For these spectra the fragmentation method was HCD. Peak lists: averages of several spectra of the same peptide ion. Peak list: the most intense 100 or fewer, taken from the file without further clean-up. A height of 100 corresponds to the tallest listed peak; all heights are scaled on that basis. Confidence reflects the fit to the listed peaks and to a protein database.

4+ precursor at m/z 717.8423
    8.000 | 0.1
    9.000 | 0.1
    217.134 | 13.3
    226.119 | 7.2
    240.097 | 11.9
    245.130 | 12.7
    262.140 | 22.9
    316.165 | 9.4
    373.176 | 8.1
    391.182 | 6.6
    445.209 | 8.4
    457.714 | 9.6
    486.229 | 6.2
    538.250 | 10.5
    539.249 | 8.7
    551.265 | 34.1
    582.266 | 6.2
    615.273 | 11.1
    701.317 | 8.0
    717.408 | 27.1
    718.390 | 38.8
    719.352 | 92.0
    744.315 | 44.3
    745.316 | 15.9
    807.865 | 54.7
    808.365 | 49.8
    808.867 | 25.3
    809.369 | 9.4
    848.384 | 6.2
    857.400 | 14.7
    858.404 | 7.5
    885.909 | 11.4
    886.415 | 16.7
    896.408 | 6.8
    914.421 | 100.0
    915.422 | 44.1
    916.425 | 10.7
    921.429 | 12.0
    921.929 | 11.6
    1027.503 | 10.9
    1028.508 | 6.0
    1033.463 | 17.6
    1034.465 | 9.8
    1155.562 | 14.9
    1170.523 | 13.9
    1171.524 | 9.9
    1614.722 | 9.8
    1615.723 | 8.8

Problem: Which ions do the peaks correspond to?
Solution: 262.140 = y2+, 391.182 = y3+, 538.250 = y4+, 701.317 = y5+, 848.384 = y6+, 1033.463 = y8+, 1170.523 = y9+, 1614.722 = y13+, 807.865 = y13++, 885.909 = y15++, 921.429 = y16++, 486.229 = b4+, 615.273 = b5+, 744.315 = b6+, 857.400 = b7+, 914.421 = b8+, 457.714 = b8++, 1027.503 = b9+, 1155.562 = b11+, 373.176 = y3-H2O+, 896.408 = b8-H2O+, 886.415 = a8+, 217.134 = PF-CO internal, 245.130 = PF internal, 316.165 = PFA internal, 445.209 = PFAE internal, 582.266 = PFAEH internal, 745.316 = b6+ M+1, 808.365 = y13++ M+1, 808.867 = y13++ M+2, 809.369 = y13++ M+3, 858.404 = b7+ M+1, 915.422 = b8+ M+1, 916.425 = b8+ M+2, 921.929 = y16++ M+1, 1028.508 = b9+ M+1, 1034.465 = y8+ M+1, 1171.524 = y9+ M+1, 1615.723 = y13+ M+1

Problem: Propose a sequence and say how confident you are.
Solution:
* REAEEELGIAGVPFAEHGQFYFEDK [very strong, 99%]